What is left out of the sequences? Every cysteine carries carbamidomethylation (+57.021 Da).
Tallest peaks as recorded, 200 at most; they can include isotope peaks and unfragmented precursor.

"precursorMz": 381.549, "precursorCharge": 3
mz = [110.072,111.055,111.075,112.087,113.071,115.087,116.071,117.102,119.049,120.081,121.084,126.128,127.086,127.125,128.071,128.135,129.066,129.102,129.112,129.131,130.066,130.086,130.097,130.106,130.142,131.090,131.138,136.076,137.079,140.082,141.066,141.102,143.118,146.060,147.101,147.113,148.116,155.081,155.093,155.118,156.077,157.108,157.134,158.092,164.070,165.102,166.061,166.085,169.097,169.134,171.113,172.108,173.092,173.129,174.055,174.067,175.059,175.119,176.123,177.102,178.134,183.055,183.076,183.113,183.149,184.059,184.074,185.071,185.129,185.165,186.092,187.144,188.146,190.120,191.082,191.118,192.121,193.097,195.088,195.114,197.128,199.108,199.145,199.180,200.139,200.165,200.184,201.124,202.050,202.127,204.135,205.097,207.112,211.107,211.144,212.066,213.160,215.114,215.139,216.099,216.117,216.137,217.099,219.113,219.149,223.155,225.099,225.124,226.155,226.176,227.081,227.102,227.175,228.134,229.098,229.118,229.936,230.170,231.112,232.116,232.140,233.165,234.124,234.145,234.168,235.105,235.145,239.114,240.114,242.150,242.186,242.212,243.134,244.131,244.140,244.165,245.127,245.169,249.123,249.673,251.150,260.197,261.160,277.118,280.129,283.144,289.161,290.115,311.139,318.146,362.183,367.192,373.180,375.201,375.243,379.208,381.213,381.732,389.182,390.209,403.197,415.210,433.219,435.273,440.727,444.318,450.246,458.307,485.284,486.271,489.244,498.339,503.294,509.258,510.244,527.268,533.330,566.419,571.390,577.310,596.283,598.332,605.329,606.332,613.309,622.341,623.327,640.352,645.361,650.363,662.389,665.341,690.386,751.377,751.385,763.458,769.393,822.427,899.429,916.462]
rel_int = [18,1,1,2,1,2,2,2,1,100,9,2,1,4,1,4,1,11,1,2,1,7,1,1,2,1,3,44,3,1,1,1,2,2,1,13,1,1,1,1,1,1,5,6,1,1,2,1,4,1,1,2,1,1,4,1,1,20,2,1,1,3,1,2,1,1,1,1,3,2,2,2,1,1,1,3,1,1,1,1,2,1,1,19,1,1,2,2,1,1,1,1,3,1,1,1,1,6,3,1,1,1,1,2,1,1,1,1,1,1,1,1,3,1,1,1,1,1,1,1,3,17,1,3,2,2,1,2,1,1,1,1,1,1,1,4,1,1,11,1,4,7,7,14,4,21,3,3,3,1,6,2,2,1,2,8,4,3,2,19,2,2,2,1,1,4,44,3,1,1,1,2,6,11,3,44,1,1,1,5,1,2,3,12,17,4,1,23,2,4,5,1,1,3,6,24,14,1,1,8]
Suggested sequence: ILFEIHTNR
Chance of being right: 99%
Chemical formula: C52H83N15O14
Calculated monoisotopic mass: 1141.6244 Da
Share of listed intensity explained: 48%
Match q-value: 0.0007
Order taken from the database: none
Fragment matches:
m/z 110.072: immonium H
m/z 111.075: immonium H iso1
m/z 112.087: immonium R-NH3
m/z 120.081: immonium F
m/z 121.084: immonium F iso1
m/z 129.112: immonium R
m/z 157.108: y1-H2O+
m/z 158.092: y1-NH3+
m/z 175.119: y1+
m/z 176.123: y1+ iso1
m/z 199.180: a2+
m/z 200.184: a2+ iso1
m/z 215.139: EI-CO internal
m/z 216.099: TN internal
m/z 223.155: IH-CO internal
m/z 225.124: EI-H2O internal
m/z 227.175: b2+
m/z 233.165: LF-CO internal
m/z 234.168: LF-CO internal iso1
m/z 239.114: HT internal
m/z 243.134: EI internal
m/z 249.123: FE-CO internal
m/z 251.150: IH internal
m/z 261.160: LF internal
m/z 277.118: FE internal
m/z 289.161: y2+
m/z 373.180: y3-NH3+
m/z 390.209: y3+
m/z 509.258: y4-H2O+
m/z 510.244: y4-NH3+
m/z 527.268: y4+
m/z 622.341: y5-H2O+
m/z 623.327: y5-NH3+
m/z 640.352: y5+
m/z 751.385: y6-H2O+
m/z 769.393: y6+
m/z 899.429: y7-NH3+
m/z 916.462: y7+

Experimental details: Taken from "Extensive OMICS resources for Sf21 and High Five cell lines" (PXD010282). Species in the dataset: Spodoptera frugiperda and Trichoplusia ni. Proteolysis was carried out with trypsin. Note that fragments of known charge are reported as if singly charged.